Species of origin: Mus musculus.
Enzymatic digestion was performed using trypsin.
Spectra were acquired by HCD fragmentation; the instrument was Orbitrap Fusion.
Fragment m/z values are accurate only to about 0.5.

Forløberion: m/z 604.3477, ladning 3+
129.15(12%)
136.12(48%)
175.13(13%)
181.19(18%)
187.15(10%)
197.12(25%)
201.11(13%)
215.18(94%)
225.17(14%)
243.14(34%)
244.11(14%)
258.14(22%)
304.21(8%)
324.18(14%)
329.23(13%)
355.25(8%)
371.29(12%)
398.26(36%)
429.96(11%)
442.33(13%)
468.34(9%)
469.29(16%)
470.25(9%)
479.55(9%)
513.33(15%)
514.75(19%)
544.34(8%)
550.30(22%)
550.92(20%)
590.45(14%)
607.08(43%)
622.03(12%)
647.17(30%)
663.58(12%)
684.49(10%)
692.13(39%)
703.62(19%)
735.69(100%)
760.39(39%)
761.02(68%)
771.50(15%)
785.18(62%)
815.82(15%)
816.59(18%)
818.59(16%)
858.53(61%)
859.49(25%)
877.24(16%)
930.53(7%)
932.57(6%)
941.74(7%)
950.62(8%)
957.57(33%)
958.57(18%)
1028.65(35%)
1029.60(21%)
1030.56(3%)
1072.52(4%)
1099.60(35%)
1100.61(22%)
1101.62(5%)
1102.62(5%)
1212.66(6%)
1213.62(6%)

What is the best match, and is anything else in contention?
EIVSGLLAAVSSSKAPGPK (confidence 99%)

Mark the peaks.
129.15: y1-H2O, 215.18: a2, 225.17: b2-H2O, 243.14: b2, 324.18: b3-H2O, 398.26: y4, 429.96: y9²⁺, 468.34: b10-H2O²⁺ or b5-H2O, 469.29: y5, 479.55: y10²⁺, 514.75: y11²⁺, 550.30: y12²⁺, 607.08: y13²⁺, 663.58: y14²⁺, 684.49: y7 or a7, 692.13: y15²⁺, 735.69: y16²⁺, 771.50: y8, 785.18: y17²⁺, 858.53: y9, 859.49: y9 M+1, 957.57: y10, 958.57: y10 M+1, 1028.65: y11, 1029.60: y11 M+1, 1099.60: y12, 1100.61: y12 M+1, 1212.66: y13